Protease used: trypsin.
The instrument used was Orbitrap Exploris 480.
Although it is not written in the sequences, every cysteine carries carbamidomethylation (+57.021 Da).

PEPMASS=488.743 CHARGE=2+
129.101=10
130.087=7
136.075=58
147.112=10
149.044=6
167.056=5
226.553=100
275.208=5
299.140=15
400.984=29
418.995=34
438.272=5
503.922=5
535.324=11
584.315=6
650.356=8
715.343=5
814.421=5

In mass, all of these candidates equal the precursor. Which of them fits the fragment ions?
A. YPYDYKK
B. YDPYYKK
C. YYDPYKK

C (YYDPYKK). Matched b and y ions: 3 for A, 3 for B and 5 for C.

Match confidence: high, 99%
Fragment assignments: 136.075 = imm Y, 299.140 = a(2), 535.324 = y(4), 129.101 = y(1)-H2O, 147.112 = y(1), 650.356 = y(5), 130.087 = y(1)-NH3, 438.272 = y(3), 275.208 = y(2)